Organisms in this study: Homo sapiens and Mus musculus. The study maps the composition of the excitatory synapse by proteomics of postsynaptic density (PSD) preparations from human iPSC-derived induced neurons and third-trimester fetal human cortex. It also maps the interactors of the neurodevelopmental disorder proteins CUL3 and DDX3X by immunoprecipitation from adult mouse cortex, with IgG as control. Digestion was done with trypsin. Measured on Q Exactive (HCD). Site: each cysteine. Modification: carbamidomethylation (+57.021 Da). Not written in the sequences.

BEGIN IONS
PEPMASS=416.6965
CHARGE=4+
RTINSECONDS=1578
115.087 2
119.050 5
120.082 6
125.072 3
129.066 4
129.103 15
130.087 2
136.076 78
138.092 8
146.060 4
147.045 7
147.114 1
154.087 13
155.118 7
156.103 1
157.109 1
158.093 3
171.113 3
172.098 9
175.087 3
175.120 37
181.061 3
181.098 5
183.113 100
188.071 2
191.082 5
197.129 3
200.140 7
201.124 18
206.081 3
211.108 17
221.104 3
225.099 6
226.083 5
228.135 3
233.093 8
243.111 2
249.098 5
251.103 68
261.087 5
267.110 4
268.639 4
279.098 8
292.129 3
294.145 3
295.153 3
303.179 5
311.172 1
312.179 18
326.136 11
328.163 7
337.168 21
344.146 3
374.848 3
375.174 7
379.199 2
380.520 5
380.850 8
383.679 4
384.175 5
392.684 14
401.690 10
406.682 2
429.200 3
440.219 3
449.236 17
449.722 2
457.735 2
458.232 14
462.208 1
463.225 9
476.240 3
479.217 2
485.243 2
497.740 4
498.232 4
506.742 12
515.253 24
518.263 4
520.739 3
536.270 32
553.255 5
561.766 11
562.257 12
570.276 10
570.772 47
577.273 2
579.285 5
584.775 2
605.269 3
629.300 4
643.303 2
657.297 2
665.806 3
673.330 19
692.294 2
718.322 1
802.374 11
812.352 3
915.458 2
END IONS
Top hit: EVDYQNLEHSHHR (prob. 99%)
Calculated monoisotopic mass: 1662.7499 Da; Precursor error: +4.2 ppm; Matched intensity: 60%; Bond coverage: 11 of 12; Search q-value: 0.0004; Residues the ladder does not order: E1-V2
Fragment ions: imm. Y 136.076, internal-DY-28 251.103, y9-17^2 570.772, y1 175.120, y4 536.270, y8^2 515.253, y5^2 337.168, y5 673.330, y2 312.179, a2 201.124, b2-18 211.108, y3 449.236, y7^2 458.232, y6-18^2 392.684, y8-17^2 506.742, b3-18 326.136, y6 802.374, y6^2 401.690, y9-18^2 570.276, internal-DY 279.098, internal-NL-28 200.140, y5-18^2 328.163, internal-HS 225.099, y9^2 579.285, internal-EH-18 249.098, internal-EH 267.110, y4^2 268.639, y4-18 518.263, b3 344.146, internal-YQ 292.129, y1-17 158.093, internal-NL 228.135, y2-17 295.153, internal-QN 243.111, y7-17^2 449.722, y7 915.458, y11^3 479.217, y1-18 157.109, y11^2 718.322